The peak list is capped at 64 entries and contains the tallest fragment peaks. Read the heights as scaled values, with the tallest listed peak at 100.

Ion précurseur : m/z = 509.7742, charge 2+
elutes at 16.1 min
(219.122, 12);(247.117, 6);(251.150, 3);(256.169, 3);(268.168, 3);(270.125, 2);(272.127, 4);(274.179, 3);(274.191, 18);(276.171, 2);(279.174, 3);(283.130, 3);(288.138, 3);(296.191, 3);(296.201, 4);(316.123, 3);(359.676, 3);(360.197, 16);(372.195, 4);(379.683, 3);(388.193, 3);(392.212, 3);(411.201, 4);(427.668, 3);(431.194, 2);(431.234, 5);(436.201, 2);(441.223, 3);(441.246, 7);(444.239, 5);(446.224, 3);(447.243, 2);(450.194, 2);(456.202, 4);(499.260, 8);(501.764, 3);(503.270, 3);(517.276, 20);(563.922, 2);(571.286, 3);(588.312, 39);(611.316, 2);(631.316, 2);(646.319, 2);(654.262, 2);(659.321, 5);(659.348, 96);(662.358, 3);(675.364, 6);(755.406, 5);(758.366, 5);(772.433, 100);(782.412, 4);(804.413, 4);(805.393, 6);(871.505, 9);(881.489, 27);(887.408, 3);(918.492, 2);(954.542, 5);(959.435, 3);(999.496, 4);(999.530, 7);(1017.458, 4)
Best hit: M(ox)VLAAAGDVR (confident, 99%)
Modified residues: oxidation on M1
Chemical formula: C42H75N13O14S
Precursor mass error: +6.0 ppm
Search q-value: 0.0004
Neutral mass: 1017.534 Da
Order taken from the database: A6-D8, V9-R10
What each peak is: 256.169: int. LAA | 272.127: int. GDV | 274.191: y2 | 296.201: b3-CH4SO | 360.197: b3 | 431.234: b4 | 499.260: y5-H2O | 517.276: y5 | 571.286: y6-NH3 | 588.312: y6 | 659.348: y7 | 755.406: y8-NH3 | 772.433: y8 | 871.505: y9

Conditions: The digesting enzyme was trypsin. For these measurements the instrument was timsTOF Pro.